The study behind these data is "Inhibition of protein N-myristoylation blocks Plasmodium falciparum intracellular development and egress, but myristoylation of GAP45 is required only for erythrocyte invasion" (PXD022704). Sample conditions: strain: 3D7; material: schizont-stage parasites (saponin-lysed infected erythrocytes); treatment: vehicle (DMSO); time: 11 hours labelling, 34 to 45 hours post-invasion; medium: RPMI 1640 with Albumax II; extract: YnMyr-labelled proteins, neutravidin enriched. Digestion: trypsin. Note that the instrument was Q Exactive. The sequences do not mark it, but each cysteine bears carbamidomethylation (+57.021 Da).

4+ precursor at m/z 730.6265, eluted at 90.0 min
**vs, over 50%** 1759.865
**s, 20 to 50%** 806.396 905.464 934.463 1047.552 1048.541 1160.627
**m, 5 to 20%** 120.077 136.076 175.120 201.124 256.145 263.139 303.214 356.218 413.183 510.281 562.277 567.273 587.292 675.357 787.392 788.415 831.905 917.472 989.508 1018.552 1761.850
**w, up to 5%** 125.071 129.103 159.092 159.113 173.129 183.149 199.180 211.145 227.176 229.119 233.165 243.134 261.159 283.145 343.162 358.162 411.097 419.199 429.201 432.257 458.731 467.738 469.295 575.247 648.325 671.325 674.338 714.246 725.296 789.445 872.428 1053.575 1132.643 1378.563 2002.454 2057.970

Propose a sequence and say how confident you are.
1) TSDDRVLFLLPWENNTLVGTTDEKR [99%]

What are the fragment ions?
immonium W (159.092), y1 (175.120), LP-CO internal (183.149), LL-CO internal (199.180), LP internal (211.145), LL internal (227.176), LF-CO internal (233.165), LF internal (261.159), y2 (303.214), PWE internal (413.183), y3 (432.257), b8-H2O 2+ (458.731), b8 2+ (467.738), b5 (575.247), y15 3+ (587.292), y5 (648.325), y12 2+ (674.338), b7 (787.392), y7 (806.396), y14 2+ (831.905), y8 (905.464), b8 (934.463), y9 (1018.552), b9 (1047.552), b18-H2O 2+ (1048.541), a10 (1132.643), b10 (1160.627), y15 (1759.865)

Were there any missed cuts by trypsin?
No cut occurred after R5 and K24, so the count is 2.

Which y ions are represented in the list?
y1, y2, y3, y5, y7, y8, y9, y12, y14 and y15.

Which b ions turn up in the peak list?
b5, b7, b8, b9 and b10.